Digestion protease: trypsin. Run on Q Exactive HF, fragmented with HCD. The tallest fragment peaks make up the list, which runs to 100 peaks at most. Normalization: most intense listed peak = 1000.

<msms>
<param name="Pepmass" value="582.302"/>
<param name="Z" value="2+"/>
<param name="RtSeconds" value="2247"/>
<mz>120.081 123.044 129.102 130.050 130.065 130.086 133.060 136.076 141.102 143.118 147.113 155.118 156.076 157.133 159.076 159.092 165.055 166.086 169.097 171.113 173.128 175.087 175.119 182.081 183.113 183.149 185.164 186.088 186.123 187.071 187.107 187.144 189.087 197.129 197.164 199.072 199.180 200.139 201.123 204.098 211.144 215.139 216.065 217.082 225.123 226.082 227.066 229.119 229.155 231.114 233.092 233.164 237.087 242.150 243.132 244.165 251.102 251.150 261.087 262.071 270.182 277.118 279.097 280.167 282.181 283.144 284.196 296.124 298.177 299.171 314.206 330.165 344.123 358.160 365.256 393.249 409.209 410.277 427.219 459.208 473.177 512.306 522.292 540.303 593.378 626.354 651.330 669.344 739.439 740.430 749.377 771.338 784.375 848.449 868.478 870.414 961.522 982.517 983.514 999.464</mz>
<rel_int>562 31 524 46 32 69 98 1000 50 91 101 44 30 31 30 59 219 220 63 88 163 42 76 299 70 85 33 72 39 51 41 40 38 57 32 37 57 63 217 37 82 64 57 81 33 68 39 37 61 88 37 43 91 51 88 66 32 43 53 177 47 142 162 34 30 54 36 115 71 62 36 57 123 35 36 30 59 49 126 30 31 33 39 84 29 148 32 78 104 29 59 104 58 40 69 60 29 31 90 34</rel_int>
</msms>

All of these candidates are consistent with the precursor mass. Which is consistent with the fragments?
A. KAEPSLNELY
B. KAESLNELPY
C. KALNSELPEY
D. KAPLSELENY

Choice D, KAPLSELENY. The number of matched b and y ions is 5 for A, 3 for B, 3 for C and 8 for D.

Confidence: 0.99
Fragment matches:
m/z 136.076: immonium Y
m/z 182.081: y1
m/z 183.113: b2-NH3
m/z 200.139: b2
m/z 279.097: y2-NH3
m/z 280.167: b3-NH3
m/z 282.181: int APL
m/z 296.124: y2
m/z 298.177: int PLS
m/z 330.165: int LSE
m/z 393.249: b4-NH3
m/z 410.277: b4
m/z 427.219: int PLSE
m/z 459.208: int SELE
m/z 540.303: int PLSEL
m/z 626.354: b6
m/z 669.344: int PLSELE
m/z 739.439: b7
m/z 868.478: b8
m/z 982.517: b9